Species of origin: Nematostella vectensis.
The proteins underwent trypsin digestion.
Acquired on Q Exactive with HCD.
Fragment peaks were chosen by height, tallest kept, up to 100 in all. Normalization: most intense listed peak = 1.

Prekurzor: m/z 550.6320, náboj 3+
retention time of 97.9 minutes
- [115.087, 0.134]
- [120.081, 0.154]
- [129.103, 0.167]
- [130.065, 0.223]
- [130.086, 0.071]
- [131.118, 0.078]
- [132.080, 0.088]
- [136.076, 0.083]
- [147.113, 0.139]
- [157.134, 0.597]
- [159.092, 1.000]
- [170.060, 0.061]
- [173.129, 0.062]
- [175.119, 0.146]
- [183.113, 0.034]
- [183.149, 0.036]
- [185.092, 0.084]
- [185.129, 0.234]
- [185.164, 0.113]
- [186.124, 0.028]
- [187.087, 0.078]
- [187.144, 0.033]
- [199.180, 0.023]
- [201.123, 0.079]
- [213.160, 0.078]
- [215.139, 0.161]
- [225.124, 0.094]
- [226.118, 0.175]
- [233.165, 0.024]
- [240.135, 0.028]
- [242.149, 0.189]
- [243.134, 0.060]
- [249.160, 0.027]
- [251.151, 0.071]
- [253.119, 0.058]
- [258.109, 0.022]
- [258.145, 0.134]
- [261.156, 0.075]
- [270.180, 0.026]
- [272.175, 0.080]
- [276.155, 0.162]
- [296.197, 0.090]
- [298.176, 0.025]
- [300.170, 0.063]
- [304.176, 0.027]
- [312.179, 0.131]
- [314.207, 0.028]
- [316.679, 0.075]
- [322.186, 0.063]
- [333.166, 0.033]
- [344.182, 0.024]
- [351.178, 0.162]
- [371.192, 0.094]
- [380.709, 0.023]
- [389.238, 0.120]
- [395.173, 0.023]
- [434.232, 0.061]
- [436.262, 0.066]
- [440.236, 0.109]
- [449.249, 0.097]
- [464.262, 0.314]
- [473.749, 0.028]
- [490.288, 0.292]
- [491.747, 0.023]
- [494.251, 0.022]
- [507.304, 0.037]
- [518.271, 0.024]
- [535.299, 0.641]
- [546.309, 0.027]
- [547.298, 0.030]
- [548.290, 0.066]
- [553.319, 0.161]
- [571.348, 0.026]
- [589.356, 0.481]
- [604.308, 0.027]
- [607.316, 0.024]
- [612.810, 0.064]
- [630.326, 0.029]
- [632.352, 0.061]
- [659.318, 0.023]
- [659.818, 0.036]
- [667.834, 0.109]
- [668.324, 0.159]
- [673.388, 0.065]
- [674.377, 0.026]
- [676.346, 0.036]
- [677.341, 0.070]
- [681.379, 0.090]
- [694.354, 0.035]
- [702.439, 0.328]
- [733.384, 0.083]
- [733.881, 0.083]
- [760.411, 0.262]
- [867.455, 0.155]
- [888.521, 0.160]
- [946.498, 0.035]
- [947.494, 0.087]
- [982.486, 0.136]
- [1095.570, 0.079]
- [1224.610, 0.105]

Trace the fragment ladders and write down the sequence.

The precursor's neutral mass is 1648.874 Da, given m/z 550.6320 and charge 3+.

y series, reading in from the C-terminus, initial value water plus a proton (19.018):
y1 175.119: +156.101 = R
y2 312.179: +137.060 = H
y3 440.236: +128.057 = Q
y4 553.319: +113.083 = L/I
y5 681.379: +128.060 = Q
y6 867.455: +186.076 = W
y7 982.486: +115.031 = D
y8 1095.570: +113.084 = L/I
y9 1224.610: +129.040 = E
Interval from the last y ion to the full peptide (MH+): 425.27 = a gap of unknown composition

Result: [425.27]ELDWQLQHR, incomplete where a mass is shown. Read L as L or I.

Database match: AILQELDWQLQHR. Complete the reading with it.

425.27: AILQ, 425.264 by calculation
Total: 1648.869 Da calculated, 1648.874 Da from the precursor.

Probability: 0.99
Peaks accounted for:
ion	m/z
y1 +R	175.119
y2 +H	312.179
y3 +Q	440.236
y4 +L	553.319
y5 +Q	681.379
y6 +W	867.455
y6++	434.232
y7 +D	982.486
y7++	491.747
y8 +L	1095.570
y8++	548.290
y9 +E	1224.610
y9++	612.810
y11++ +LQ	733.384
b2 +AI	185.129
y10-H2O++	667.834
y10-NH3++	668.324
a2	157.134
internal LQE	371.192
immonium W	159.092
y11++ iso1	733.881